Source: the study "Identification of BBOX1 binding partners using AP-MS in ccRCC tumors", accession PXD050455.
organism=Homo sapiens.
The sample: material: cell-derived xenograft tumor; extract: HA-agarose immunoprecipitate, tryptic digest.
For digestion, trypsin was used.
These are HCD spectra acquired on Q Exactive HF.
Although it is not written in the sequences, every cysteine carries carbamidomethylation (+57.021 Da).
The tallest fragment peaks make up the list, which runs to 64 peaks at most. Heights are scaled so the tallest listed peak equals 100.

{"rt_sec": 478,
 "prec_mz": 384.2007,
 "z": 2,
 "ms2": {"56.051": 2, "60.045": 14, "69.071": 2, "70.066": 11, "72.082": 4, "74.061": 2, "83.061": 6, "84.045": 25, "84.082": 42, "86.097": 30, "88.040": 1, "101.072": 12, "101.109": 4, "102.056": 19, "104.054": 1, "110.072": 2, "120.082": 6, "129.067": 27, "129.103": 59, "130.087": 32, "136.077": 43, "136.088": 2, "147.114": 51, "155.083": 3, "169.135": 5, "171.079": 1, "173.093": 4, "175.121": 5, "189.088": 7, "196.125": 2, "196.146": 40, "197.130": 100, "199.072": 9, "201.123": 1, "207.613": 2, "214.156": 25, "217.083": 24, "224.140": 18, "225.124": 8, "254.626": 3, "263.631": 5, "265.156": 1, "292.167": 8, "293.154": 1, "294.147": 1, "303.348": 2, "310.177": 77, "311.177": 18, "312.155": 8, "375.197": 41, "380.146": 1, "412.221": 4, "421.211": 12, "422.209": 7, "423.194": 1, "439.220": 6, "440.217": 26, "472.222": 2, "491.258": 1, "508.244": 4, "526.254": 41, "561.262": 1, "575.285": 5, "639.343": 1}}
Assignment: TGVAEYK (prob. 0.75)
Observed mass: 766.387 Da
Labelled peaks: 147.114: y1 | 310.177: y2 | 439.220: y3 | 129.103: y1-H2O | 130.087: y1-NH3 | 292.167: y2-H2O | 293.154: y2-NH3 | 421.211: y3-H2O | 311.177: b4-H2O | 440.217: b5-H2O | 74.061: a1 | 375.197: precursor-H2O²⁺ | 72.082: imm(V) | 84.045: imm(E-H2O) | 84.082: imm(K-NH3) | 101.109: imm(K) | 102.056: imm(E) | 136.077: imm(Y)